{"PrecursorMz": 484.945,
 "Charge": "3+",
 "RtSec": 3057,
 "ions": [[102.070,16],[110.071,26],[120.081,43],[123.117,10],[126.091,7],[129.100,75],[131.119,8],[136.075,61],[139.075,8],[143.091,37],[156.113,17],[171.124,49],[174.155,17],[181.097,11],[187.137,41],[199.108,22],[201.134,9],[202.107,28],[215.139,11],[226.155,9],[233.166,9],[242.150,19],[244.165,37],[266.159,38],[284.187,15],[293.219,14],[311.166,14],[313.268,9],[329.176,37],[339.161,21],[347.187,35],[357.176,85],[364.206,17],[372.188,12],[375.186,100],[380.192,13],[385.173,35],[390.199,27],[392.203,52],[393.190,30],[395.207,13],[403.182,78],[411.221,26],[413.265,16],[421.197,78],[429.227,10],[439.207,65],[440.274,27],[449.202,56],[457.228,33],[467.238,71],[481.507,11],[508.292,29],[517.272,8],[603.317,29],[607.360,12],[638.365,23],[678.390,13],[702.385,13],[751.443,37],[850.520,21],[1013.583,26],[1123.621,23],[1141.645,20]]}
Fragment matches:
- y2, 244.165
- y5, 638.365
- y6, 751.443
- y7, 850.520
- y8, 1013.583
- y9, 1141.645
- y11++, 678.390
- b2, 199.108
- b5, 603.317
- b6, 702.385
- y2-H2O, 226.155
- y9-H2O, 1123.621
- b2-H2O, 181.097
- LEH internal, 380.192
- EHK internal, 395.207
- LEHK internal, 508.292
- immonium H, 110.071
- immonium Y, 136.075
Peptide matches:
1. PTIQYVLEHKPK, 99%
Modifications: none; Elemental formula: C68H109N17O18; Backbone bonds with an ion: 8 of 11; Observed mass: 1451.813 Da; Cleavage: one end was not made by the enzyme

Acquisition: Enzyme: trypsin.